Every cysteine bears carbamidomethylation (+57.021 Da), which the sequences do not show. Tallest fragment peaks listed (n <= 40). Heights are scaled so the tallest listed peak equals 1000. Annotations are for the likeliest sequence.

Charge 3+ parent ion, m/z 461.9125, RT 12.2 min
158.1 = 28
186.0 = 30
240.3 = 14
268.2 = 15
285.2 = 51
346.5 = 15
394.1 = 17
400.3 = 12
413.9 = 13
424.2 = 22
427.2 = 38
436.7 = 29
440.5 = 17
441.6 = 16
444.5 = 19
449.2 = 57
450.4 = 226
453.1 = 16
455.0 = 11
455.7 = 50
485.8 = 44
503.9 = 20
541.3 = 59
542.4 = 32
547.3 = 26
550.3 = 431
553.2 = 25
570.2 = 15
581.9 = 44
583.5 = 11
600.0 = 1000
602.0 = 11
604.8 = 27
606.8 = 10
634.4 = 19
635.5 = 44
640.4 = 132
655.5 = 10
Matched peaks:
* 485.8 = y(8)^2
* 550.3 = y(9)^2 +E
* 600.0 = y(10)^2 +V
* 635.5 = y(11)^2 +A
* 186.0 = b(2) +NA
* 285.2 = b(3) +V
* 541.3 = y(9)-H2O^2
* 158.1 = a(2)
Sequences that fit:
1. NAVENNPEKIQK 0.90
Theoretical neutral mass: 1382.7154 Da
Precursor error: +0.2 ppm
Explained intensity: 64%
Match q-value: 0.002
Organism: Anaerotignum neopropionicum
Precursor neutral mass: 1382.716 Da
Stretches of unproven order: N5-K12

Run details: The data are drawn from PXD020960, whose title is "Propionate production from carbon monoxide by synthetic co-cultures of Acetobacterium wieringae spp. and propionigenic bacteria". The study covers Acetobacterium wieringae and Anaerotignum neopropionicum DSM 3847. Recorded for this sample: strain: Acetobacterium wieringae strain JM + Anaerotignum neopropionicum DSM 3847; material: cell pellet; treatment: carbon monoxide with 20 mM acetate; medium: basal medium with 1 mM formate, 0.1 g/L yeast extract, 20 mM acetate, CO/N2/CO2 (50:30:20) headspace; time: day 15; extract: SDS lysate, in-gel trypsin digest; fraction: gel slice 3. Cleaved with trypsin. The instrument in this experiment was LTQ Orbitrap; ions were fragmented by CID. Fragment m/z values are accurate only to about 0.5.